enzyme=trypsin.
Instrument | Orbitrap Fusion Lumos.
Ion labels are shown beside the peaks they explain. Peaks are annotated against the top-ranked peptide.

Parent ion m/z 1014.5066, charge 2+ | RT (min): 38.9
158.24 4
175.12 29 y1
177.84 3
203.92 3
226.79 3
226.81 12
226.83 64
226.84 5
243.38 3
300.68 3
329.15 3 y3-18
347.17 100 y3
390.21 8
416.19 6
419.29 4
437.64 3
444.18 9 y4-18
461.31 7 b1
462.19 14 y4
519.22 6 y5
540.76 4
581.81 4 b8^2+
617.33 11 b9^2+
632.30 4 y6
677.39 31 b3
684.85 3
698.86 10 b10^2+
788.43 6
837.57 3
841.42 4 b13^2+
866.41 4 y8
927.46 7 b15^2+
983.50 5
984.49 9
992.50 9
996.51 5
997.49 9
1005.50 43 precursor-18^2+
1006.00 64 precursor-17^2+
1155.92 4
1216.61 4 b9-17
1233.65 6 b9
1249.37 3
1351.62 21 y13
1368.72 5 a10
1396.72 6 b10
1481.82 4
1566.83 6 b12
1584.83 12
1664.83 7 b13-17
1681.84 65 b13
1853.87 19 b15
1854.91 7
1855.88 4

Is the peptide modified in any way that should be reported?
Yes, namely a TMTpro tag on the N-terminus and deamidation on N13.

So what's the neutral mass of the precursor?
2026.999 Da, where the mass equals 2 times (m/z − 1.00728).

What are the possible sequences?
[+304.2071]-RTDAQNTAAYIGN[+0.9840]GDR (confident)